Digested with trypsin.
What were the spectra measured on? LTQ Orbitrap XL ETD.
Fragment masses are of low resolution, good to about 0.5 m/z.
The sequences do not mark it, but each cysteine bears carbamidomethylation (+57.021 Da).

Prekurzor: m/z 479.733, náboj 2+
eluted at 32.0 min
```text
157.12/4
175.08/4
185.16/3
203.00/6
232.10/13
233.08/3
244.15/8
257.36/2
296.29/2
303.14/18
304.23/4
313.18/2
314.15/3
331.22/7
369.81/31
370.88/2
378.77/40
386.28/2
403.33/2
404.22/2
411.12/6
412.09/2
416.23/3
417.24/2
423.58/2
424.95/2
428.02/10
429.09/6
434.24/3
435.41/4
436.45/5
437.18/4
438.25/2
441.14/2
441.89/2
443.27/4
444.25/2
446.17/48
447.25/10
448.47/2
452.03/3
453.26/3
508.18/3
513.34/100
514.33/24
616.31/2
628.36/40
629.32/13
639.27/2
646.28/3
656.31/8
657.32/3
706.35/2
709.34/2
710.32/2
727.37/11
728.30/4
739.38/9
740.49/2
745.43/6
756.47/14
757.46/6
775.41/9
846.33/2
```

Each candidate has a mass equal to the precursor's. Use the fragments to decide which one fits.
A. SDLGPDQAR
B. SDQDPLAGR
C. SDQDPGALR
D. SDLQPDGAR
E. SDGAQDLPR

Selected: B, SDQDPLAGR.

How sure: 0.99
Annotated peaks:
y2 232.10
y4 416.23
y5 513.34
y6 628.36
y7 756.47
y7++ 378.77
b2 203.00
b3 331.22
b4 446.17
b6 656.31
b7 727.37
y1-H2O 157.12
y7-NH3 739.38
y7-H2O++ 369.81
b2-H2O 185.16
b3-H2O 313.18
b3-NH3 314.15
b6-NH3 639.27
b7-H2O 709.34
a3 or y3 303.14
b4 isotope 447.25
y5 isotope 514.33
y6 isotope 629.32
b6 isotope 657.32
b7 isotope 728.30
y7-NH3 isotope 740.49
y7 isotope 757.46